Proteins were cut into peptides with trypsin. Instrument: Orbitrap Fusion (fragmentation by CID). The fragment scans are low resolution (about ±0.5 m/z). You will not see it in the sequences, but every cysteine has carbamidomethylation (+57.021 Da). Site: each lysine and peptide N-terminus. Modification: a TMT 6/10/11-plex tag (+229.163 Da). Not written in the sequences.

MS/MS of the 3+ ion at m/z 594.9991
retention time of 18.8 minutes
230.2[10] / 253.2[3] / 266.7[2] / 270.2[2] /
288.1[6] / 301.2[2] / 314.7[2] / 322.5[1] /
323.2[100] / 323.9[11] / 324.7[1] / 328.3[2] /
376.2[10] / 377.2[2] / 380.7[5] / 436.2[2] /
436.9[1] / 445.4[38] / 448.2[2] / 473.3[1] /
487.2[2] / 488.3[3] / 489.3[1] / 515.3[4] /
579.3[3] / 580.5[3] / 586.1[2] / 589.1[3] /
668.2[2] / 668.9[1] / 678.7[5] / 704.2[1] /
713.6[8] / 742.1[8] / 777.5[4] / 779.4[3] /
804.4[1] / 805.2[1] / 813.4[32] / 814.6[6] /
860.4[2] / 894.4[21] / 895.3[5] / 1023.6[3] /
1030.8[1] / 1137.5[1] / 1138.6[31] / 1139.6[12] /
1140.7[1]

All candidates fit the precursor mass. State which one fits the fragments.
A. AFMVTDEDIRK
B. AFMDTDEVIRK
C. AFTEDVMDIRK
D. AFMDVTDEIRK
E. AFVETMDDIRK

Answer: A
Matched b and y ion counts: 16 for A, 11 for B, 12 for C, 12 for D and 12 for E.

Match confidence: 0.99
Annotated peaks: 376.2 [y1 +K] | 323.2 [y3^2+ +IR] | 445.4 [y5^2+ +ED] | 742.1 [y10^2+] | 301.2 [b1 +A] | 448.2 [b2 +F] | 579.3 [b3 +M] | 779.4 [b5 +VT] | 894.4 [b6 +D] | 1023.6 [b7 +E] | 1138.6 [b8 +D] | 515.3 [y2-17] | 589.1 [p-18^3+] | 377.2 [y1 iso1] | 895.3 [b6 iso1] | 1139.6 [b8 iso1]